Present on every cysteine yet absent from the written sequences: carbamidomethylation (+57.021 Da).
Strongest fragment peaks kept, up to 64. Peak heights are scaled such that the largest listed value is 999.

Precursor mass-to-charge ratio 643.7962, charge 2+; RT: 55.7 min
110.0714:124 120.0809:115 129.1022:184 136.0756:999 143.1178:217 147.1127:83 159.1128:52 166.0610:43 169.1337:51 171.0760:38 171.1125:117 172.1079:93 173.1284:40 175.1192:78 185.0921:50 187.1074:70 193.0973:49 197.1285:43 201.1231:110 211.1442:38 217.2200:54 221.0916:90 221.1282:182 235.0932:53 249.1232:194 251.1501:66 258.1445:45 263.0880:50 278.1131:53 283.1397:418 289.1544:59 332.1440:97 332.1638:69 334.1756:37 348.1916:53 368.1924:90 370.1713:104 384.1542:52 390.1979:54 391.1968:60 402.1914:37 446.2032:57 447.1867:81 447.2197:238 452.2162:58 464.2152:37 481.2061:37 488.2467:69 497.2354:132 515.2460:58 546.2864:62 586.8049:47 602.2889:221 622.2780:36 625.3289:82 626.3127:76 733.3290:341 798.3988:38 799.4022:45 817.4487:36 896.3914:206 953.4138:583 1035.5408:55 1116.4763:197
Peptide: GLYGYMNRPSE (very strong)
Chemical formula: C56H83N15O18S
Monoisotopic mass: 1285.5761 Da
Precursor error: +1.3 ppm
Explained intensity: 49%
Precursor neutral mass: 1285.578 Da
Cleavage: one end was not made by the enzyme
Fragment annotation:
ion	m/z
Y immonium	136.0756
a2	143.1178
b2	171.1125
internal-PS	185.0921
internal-YG-28	193.0973
internal-YG	221.0916
y2	235.0932
y3	332.1440
b3	334.1756
internal-YGY	384.1542
b4	391.1968
internal-MNR	402.1914
y4	488.2467
internal-LYGY	497.2354
y5	602.2889
y6	733.3290
y7	896.3914
y8	953.4138
y9	1116.4763

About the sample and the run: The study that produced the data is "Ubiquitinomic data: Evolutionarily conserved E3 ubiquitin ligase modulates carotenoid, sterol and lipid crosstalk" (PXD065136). Taxonomy: Phaffia rhodozyma. Recorded for this sample: strain: CBS 6938; genotype: wild type; material: cells; time: 12 h culture; extract: K-ε-GG ubiquitin remnant peptide enrichment. Proteolysis was carried out with trypsin. How were the spectra acquired? On Q Exactive HF-X, using HCD.